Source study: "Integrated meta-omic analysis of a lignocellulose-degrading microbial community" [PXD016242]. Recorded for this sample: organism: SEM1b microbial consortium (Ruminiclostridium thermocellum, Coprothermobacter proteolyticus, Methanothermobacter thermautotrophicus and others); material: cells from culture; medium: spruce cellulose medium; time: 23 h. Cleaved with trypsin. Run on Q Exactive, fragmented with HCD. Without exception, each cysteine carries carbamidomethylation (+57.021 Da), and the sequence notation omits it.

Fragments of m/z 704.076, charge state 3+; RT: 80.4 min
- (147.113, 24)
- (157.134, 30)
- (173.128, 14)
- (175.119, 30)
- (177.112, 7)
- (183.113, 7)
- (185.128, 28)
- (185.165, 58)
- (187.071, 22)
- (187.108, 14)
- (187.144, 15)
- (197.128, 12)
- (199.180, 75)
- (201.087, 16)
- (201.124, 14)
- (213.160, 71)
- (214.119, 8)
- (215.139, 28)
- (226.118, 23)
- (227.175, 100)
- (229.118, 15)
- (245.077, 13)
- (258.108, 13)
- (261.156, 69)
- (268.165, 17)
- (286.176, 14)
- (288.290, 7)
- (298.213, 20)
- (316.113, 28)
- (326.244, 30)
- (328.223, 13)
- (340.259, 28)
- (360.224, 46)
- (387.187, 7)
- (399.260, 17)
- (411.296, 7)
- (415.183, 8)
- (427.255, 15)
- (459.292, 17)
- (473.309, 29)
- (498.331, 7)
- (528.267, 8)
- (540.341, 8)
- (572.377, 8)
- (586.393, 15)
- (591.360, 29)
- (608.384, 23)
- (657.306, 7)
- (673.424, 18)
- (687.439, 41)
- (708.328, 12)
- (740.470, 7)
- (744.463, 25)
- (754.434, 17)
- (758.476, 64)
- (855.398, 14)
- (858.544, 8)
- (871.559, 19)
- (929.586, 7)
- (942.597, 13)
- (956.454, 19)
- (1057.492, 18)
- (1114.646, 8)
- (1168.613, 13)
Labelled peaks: {"147.11": "y1", "185.17": "a2", "213.16": "b2", "258.11": "int(GEA)", "261.16": "y2", "268.17": "int(LAT-18)", "286.18": "int(LAT)", "298.21": "int(IIA)", "316.11": "int(AED)", "326.24": "b3", "328.22": "int(TLL)", "360.22": "y3", "399.26": "int(LATL)", "415.18": "int(AEDV)", "427.26": "int(IIAE)", "473.31": "y4", "586.39": "y5", "687.44": "y6", "740.47": "y7-18", "754.43": "b7", "758.48": "y7", "871.56": "y8", "942.60": "y9", "1168.61": "b11"}
ID: LVIIAEDVEGEALATLLVNK (confidence 60%); or LLIIAEDVEGDALATLIVNK (confidence 30%)